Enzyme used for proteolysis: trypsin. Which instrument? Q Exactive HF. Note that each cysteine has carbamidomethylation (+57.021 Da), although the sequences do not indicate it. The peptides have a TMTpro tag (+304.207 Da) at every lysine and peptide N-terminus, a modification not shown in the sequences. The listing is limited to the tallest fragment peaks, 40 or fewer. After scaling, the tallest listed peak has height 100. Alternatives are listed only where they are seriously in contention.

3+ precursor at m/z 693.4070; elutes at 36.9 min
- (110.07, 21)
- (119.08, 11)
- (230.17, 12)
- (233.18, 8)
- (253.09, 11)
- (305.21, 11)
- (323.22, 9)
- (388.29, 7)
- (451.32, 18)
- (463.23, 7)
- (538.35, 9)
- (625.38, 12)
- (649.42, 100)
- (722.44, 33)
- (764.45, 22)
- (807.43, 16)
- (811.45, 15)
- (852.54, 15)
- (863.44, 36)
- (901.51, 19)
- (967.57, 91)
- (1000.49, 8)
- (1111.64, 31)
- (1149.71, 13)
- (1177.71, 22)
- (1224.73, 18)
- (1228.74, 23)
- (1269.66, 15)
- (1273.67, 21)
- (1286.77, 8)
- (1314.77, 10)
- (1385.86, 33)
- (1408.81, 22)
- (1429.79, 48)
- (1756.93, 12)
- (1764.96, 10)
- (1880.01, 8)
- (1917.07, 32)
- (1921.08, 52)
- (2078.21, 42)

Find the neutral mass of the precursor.
A neutral mass of 2077.199 Da follows from (m/z − 1.00728) × 3.

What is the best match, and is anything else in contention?
KDDPLHDPTK [firm]

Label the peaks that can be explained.
y1	451.32
y3	649.42
y4	764.45
y5	901.51
y7	1111.64
b2	852.54
b3	967.57
b5	1177.71
b6	1314.77
b7	1429.79
a5	1149.71
a6	1286.77
parent	2078.21
int(HD)	253.09
int(DPLH)	463.23
immonium H	110.07
cleaved tag	305.21